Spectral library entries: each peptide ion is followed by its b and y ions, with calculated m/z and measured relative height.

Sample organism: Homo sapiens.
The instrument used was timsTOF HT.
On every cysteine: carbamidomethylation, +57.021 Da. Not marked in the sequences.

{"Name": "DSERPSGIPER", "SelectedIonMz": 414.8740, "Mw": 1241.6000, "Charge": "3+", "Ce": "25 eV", "masses": [401.21, 456.26, 488.21, 514.30, 520.78, 564.29, 571.32, 658.35, 672.29, 729.32, 755.40, 842.40], "heights": [100, 56, 50, 41, 32, 53, 58, 36, 58, 38, 21, 58], "ion": ["y3", "y8++", "b4", "y4", "y9++", "y10++", "y5", "y6", "b6", "b7", "y7", "b8"]}

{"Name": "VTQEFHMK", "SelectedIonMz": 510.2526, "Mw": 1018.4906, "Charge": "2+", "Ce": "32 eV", "masses": [278.15, 415.21, 458.22, 562.28, 605.29, 691.32, 742.35, 819.38, 920.43], "heights": [19, 100, 20, 28, 25, 63, 18, 26, 29], "ion": ["y2", "y3", "b4", "y4", "b5", "y5", "b6", "y6", "y7"]}

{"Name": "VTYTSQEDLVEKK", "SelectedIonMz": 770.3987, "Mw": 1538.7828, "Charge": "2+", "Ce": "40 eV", "masses": [404.25, 503.32, 616.40, 680.33, 809.37, 860.47, 924.39, 1037.48, 1136.55, 1176.61], "heights": [47, 35, 86, 36, 100, 45, 56, 67, 49, 55], "ion": ["y3", "y4", "y5", "b6", "b7", "y7", "b8", "b9", "b10", "y10"]}

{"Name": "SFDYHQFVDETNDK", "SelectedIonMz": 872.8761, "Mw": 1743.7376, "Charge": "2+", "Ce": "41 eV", "masses": [262.14, 350.13, 376.18, 477.23, 513.20, 606.27, 650.26, 721.30, 778.32, 820.37, 925.38, 967.44, 1024.45, 1095.50, 1139.48, 1232.55, 1268.52, 1369.57, 1395.62, 1483.61, 1510.64], "heights": [30, 14, 48, 56, 52, 59, 100, 64, 77, 28, 26, 45, 36, 39, 32, 38, 12, 15, 14, 15, 22], "ion": ["y2", "b3", "y3", "y4", "b4", "y5", "b5", "y6", "b6", "y7", "b7", "y8", "b8", "y9", "b9", "y10", "b10", "b11", "y11", "b12", "y12"]}

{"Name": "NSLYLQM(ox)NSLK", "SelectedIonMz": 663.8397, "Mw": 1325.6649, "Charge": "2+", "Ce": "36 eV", "masses": [315.17, 347.23, 461.27, 478.23, 608.31, 719.37, 736.37, 849.45, 1012.51], "heights": [82, 58, 64, 78, 72, 63, 58, 72, 100], "ion": ["b3", "y3", "y4", "b4", "y5", "b6", "y6", "y7", "y8"]}

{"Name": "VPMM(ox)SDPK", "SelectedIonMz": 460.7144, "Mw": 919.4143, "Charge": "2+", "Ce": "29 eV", "masses": [244.17, 446.22, 593.26, 677.26, 724.30, 821.35], "heights": [100, 44, 45, 47, 38, 50], "ion": ["y2", "y4", "y5", "b6", "y6", "y7"]}

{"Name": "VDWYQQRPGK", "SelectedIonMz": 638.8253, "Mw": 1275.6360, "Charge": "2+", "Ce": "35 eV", "masses": [401.18, 457.29, 564.25, 585.35, 713.41, 876.47, 976.46, 1062.55, 1177.57], "heights": [67, 19, 19, 42, 85, 44, 100, 66, 50], "ion": ["b3", "y4", "b4", "y5", "y6", "y7", "b7", "y8", "y9"]}

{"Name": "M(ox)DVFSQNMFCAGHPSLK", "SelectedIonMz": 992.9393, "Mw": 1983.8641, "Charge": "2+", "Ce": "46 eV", "masses": [362.14, 444.28, 509.21, 596.24, 638.36, 709.40, 724.30, 838.34, 869.43, 1016.50, 1261.58, 1389.64], "heights": [65, 47, 35, 57, 67, 100, 32, 29, 54, 51, 34, 23], "ion": ["b3", "y4", "b4", "b5", "y6", "y7", "b6", "b7", "y8", "y9", "y11", "y12"]}

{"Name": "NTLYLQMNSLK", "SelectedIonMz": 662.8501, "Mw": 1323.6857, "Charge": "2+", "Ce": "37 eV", "masses": [216.10, 260.20, 329.18, 347.23, 461.27, 492.25, 592.31, 605.33, 720.37, 833.45, 996.52, 1065.50, 1109.60], "heights": [20, 18, 45, 32, 59, 29, 84, 23, 90, 100, 89, 11, 62], "ion": ["b2", "y2", "b3", "y3", "y4", "b4", "y5", "b5", "y6", "y7", "y8", "b9", "y9"]}

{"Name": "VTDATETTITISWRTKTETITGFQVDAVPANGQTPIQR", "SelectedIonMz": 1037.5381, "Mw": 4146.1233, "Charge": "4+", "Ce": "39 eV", "masses": [513.31, 541.29, 590.83, 614.36, 617.28, 788.40, 799.44, 899.47, 913.48, 984.52, 1033.50, 1081.57, 1146.59, 1175.61, 1277.66, 1341.68, 1419.70, 1448.73, 1484.25, 1533.79, 1617.83], "heights": [32, 44, 32, 34, 27, 28, 41, 33, 44, 25, 69, 52, 70, 89, 23, 100, 78, 39, 37, 19, 64], "ion": ["y4", "y10++", "y11++", "y5", "b6", "b14++", "y7", "y17++", "y8", "y9", "b10", "y10", "b11", "b21++", "b23++", "b24++", "b13", "b26++", "b27++", "b28++", "b30++"]}

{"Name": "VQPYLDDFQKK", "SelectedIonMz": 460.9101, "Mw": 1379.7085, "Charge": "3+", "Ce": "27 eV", "masses": [275.21, 447.24, 488.25, 528.77, 550.33, 577.30, 665.36, 780.39, 893.47, 1056.54], "heights": [58, 40, 14, 31, 30, 43, 26, 100, 56, 35], "ion": ["y2", "y7++", "b4", "y8++", "y4", "y9++", "y5", "y6", "y7", "y8"]}

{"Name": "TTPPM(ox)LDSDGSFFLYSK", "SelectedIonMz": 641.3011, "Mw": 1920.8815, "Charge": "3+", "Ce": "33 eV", "masses": [234.14, 397.21, 402.72, 510.29, 544.24, 657.33, 657.36, 772.35, 804.43, 860.40, 891.46, 948.48, 1063.51, 1118.47, 1150.54], "heights": [38, 83, 76, 54, 79, 25, 100, 55, 38, 30, 16, 67, 24, 24, 22], "ion": ["y2", "y3", "y6++", "y4", "b5", "b6", "y5", "b7", "y6", "y15++", "y7", "y8", "y9", "b11", "y10"]}

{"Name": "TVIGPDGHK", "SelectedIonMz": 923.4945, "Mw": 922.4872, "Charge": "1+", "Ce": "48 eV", "masses": [341.19, 456.22, 553.27, 583.31, 610.29, 723.38, 777.39], "heights": [93, 19, 39, 32, 44, 100, 27], "ion": ["y3", "y4", "y5", "b6", "y6", "y7", "b8"]}

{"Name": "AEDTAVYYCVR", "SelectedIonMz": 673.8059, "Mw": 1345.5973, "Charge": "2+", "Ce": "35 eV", "masses": [417.16, 488.20, 597.28, 760.34, 859.41, 913.39, 930.45, 1031.50], "heights": [73, 28, 41, 100, 68, 43, 55, 37], "ion": ["b4", "b5", "y4", "y5", "y6", "b8", "y7", "y8"]}